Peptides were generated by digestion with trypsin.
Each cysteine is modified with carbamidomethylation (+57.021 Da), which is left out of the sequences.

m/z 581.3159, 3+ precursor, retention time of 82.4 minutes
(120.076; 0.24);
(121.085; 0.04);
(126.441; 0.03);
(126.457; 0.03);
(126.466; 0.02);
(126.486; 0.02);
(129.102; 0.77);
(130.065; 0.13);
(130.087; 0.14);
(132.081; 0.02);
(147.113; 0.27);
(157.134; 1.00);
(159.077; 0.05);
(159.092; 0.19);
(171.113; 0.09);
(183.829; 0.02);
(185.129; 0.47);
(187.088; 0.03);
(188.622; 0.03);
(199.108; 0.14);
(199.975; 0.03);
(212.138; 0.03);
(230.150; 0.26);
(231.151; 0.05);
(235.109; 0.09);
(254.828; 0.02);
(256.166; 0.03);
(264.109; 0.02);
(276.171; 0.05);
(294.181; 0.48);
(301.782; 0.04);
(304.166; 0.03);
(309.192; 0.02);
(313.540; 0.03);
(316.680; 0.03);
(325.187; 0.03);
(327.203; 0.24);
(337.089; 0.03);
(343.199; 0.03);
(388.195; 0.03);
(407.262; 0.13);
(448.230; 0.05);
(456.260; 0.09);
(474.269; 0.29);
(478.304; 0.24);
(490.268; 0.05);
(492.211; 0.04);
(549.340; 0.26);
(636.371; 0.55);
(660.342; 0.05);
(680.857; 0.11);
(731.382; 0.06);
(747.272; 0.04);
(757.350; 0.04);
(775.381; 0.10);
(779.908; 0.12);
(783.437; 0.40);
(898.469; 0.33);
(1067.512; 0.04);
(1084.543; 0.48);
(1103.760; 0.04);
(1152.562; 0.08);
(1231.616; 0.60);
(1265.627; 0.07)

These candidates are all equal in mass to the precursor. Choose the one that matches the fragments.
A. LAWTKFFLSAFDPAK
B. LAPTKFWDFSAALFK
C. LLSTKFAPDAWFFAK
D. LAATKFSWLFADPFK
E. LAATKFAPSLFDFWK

Choice B, LAPTKFWDFSAALFK.

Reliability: 99%
Peak annotations: 147.113 [y1 +K], 294.181 [y2 +F], 407.262 [y3 +L], 478.304 [y4 +A], 549.340 [y5 +A], 636.371 [y6 +S], 783.437 [y7 +F], 898.469 [y8 +D], 1084.543 [y9 +W], 1231.616 [y10 +F], 185.129 [b2 +LA], 256.166 [b5^2 +PTK], 129.102 [y1-H2O], 130.087 [y1-NH3], 276.171 [y2-H2O], 1067.512 [y9-NH3], 157.134 [a2], 159.077 [int(SA)], 171.113 [int(PT-CO)], 199.108 [int(PT)], 212.138 [int(TK-H2O)], 230.150 [int(TK)], 235.109 [int(FS)], 309.192 [int(PTK-H2O)], 327.203 [int(PTK)], 343.199 [int(SAAL)], 474.269 [int(PTKF)], 775.381 [int(PTKFWD)], 159.092 [immonium W]